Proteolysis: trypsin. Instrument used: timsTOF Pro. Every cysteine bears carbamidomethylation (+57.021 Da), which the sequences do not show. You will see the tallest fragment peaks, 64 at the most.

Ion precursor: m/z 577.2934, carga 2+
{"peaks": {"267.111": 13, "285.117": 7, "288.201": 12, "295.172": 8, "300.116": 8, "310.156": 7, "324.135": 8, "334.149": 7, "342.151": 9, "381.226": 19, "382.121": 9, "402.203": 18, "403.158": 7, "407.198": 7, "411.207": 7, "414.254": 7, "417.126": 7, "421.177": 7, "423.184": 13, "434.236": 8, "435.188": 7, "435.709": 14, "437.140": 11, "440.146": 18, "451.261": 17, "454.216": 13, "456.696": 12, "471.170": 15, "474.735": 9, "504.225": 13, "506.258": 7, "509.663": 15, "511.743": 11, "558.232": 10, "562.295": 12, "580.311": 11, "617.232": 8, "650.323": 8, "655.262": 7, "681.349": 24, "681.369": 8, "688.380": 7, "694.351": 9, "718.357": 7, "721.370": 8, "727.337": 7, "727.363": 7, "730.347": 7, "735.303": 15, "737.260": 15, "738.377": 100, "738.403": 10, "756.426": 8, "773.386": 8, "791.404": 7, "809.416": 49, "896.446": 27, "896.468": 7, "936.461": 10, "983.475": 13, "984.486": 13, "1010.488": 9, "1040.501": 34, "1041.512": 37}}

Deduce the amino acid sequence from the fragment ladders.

The neutral mass calculated from the precursor m/z 577.2934 and charge 2+ is 1152.572 Da.

y series read C-terminus first; origin at water plus a proton (19.018):
y2 288.201: +269.183 = a gap that fits L/I + R (order open)
y3 451.261: +163.060 = Y
y4 580.311: +129.050 = E
y5 681.349: +101.038 = T
y6 738.377: +57.028 = G
y7 809.416: +71.039 = A
y8 896.446: +87.030 = S
y9 983.475: +87.029 = S
y10 1040.501: +57.026 = G
Last y -> MH+ (whole peptide): 113.08 = L/I

Together the steps give LGSSAGTEY[269.183 Da], with each open stretch written as its mass. Leu and Ile weigh the same, so both are written L.

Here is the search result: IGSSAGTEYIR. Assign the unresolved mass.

269.183: IR, 269.185 by calculation
Its calculated mass is 1152.578 Da, and the precursor gives 1152.572.

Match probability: 99%
Assigned peaks: 288.201 y2, 434.236 y3-NH3, 451.261 y3, 511.743 y10-H2O²⁺, 562.295 y4-H2O, 580.311 y4, 681.349 y5, 738.377 y6, 791.404 y7-H2O, 809.416 y7, 896.446 y8, 983.475 y9, 984.486 y9 M+1, 1040.501 y10, 1041.512 y10 M+1